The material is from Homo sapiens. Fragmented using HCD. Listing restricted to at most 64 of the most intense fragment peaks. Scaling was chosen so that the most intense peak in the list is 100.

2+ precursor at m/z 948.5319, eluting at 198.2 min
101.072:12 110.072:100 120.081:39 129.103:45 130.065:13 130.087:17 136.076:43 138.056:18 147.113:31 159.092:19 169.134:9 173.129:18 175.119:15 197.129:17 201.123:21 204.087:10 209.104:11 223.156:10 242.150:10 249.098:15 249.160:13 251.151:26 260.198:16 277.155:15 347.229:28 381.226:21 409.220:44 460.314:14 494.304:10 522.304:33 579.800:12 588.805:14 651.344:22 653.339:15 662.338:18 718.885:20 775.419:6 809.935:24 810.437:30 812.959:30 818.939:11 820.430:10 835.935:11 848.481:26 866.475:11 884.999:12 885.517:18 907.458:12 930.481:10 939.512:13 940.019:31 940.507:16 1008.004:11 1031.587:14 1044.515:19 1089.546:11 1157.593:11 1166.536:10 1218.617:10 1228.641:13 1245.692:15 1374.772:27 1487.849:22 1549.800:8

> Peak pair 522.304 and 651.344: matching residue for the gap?
The spacing of 129.040 matches glutamate (E), whose residue mass is 129.043.

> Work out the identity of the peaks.
y(1) +K: 147.11
y(2) +L: 260.20
y(3) +S: 347.23
y(4) +L: 460.31
y(9): 1031.59
y(12) +ETL: 1374.77
y(13) +L: 1487.85
y(14)++ +H: 812.96
y(15)++ +A: 848.48
b(2) +SL: 201.12
b(4) +AH: 409.22
b(5) +L: 522.30
b(6) +E: 651.34
b(11)++: 588.81
b(12)++ +F: 662.34
b(13)++ +I: 718.89
b(14)++ +L: 775.42
b(15)++ +S: 818.94
y(1)-H2O: 129.10
y(1)-NH3: 130.09
b(11)-H2O++: 579.80
b(12)-H2O++: 653.34
b(15)-H2O++: 809.94
b(16)-H2O++: 866.48
a(2): 173.13
a(4): 381.23
p-NH3++: 940.02
internal-AH: 209.10
internal-HL-CO: 223.16
internal-HL: 251.15
imm. H: 110.07
imm. F: 120.08
b(15)-H2O++ 13C: 810.44

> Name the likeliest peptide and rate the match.
SLAHLETLSHSFILSLK (prob. 0.99)

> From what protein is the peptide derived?
NBAS subunit of NRZ tethering complex (NBAS, A2RRP1), residues 1961 to 1977.

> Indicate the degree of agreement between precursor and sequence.
Taking 948.5331 as the calculated m/z, the error equals -1.3 ppm.